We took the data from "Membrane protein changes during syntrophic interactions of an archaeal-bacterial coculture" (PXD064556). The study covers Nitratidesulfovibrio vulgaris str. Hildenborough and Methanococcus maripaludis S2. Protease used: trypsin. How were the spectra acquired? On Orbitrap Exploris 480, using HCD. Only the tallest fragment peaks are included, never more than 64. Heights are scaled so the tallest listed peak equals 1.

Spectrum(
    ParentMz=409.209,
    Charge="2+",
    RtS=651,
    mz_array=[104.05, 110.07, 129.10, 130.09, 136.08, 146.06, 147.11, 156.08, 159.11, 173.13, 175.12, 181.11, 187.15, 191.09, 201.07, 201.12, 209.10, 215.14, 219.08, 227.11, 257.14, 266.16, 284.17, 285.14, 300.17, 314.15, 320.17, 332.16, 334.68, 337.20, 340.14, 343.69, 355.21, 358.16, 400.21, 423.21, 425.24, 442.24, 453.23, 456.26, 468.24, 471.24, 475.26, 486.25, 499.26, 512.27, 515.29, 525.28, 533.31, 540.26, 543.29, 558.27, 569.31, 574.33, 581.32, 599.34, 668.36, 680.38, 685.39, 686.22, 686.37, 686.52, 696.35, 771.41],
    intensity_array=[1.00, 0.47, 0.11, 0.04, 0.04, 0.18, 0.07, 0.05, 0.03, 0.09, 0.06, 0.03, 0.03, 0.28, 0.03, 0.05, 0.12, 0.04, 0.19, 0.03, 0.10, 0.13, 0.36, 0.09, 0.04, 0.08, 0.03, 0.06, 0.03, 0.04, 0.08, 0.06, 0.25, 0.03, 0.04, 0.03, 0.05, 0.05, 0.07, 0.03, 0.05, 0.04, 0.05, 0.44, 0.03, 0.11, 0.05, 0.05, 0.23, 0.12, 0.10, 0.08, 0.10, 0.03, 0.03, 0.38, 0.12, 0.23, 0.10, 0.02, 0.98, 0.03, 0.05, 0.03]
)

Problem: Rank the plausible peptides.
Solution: MSIMAHK
Conf.: 99%

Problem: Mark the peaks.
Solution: 147.11 (y1) | 284.17 (y2) | 355.21 (y3) | 486.25 (y4) | 599.34 (y5) | 300.17 (y5++) | 686.37 (y6) | 343.69 (y6++) | 219.08 (b2) | 332.16 (b3) | 129.10 (y1-H2O) | 130.09 (y1-NH3) | 266.16 (y2-H2O) | 337.20 (y3-H2O) | 468.24 (y4-H2O) | 668.36 (y6-H2O) | 334.68 (y6-H2O++) | 201.07 (b2-H2O) | 314.15 (b3-H2O) | 191.09 (a2) | 173.13 (SI-CO internal) | 181.11 (AH-CO internal) | 201.12 (SI internal) | 209.10 (AH internal) | 340.14 (MAH internal) | 453.23 (IMAH internal) | 104.05 (imm. M) | 110.07 (imm. H)
Apparently also in the isolation window: ERGVTIDVAHK (3+), giving 442.24 (b4) | 543.29 (b5) | 569.31 (y5) | 771.41 (b7)